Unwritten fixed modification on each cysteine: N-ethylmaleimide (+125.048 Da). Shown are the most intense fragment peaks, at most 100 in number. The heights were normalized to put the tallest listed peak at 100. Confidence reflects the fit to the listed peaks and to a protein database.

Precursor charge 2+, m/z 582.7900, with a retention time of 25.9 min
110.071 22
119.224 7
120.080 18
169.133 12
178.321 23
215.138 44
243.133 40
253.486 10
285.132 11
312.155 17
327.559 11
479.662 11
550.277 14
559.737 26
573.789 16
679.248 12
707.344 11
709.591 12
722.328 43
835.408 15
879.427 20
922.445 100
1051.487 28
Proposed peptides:
1. IESITNSDTGK, 0.90
Mods: none
Calculated monoisotopic mass: 1163.5670 Da
Mass error: -1.3 ppm
Bonds covered: 4 of 10
Order taken from the database: T5-K11
Peak assignments: 215.138 a2; 243.133 b2; 312.155 b3-H2O; 573.789 parent-H2O++; 722.328 y7; 835.408 y8; 922.445 y9; 1051.487 y10

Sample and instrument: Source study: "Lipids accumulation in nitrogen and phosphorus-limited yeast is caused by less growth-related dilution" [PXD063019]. Species listed for the study: Yarrowia lipolytica and Rhodotorula toruloides. Proteins were proteolysed with trypsin. These are HCD spectra.